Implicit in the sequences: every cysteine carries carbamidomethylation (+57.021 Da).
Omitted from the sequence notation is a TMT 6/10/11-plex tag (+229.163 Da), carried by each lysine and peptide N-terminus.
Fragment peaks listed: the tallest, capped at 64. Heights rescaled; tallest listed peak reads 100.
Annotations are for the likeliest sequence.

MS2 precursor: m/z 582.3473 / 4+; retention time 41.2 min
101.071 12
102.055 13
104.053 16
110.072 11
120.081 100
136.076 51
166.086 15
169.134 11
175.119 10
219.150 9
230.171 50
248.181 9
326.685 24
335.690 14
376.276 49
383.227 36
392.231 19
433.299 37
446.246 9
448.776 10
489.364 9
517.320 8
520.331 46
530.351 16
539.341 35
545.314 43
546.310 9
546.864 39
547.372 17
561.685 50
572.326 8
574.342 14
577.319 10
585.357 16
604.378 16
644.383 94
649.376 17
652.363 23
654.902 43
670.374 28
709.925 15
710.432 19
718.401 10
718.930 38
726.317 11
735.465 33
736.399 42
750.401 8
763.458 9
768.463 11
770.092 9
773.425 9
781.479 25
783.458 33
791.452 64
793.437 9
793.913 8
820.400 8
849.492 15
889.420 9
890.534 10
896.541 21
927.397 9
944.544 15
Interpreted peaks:
376.276,y1 +K
539.341,y2 +Y
735.465,y4 +PV
546.864,y5^2 +K
604.378,y6^2 +D
654.902,y7^2 +T
718.930,y8^2 +Q
768.463,y9^2 +V
446.246,b2 +ES
545.314,b3 +V
644.383,b4 +V
791.452,b5 +F
709.925,y8-H2O^2
517.320,a3
763.458,a5
574.342,TDK internal
101.071,imm Q
102.055,imm E
120.081,imm F
136.076,imm Y
230.171,tag ion
710.432,y8-H2O^2 isotope
Interpretation: ESVVFVQTDKPVYK, 99%
PTMs: only the fixed ones; Molecular formula: C100[13C]12H179N20[15N]3O29; Precursor mass error: +2.1 ppm; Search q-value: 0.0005; Precursor neutral mass: 2325.360 Da

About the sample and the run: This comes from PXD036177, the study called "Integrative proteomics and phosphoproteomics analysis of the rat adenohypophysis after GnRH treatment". The analysed material came from Rattus norvegicus. The sample: material: adenohypophysis; multiplexed conditions: negative control and GnRH (gonadorelin) treated. Proteins were digested with trypsin. The measurements used Q Exactive HF as the mass spectrometer and HCD for fragmentation.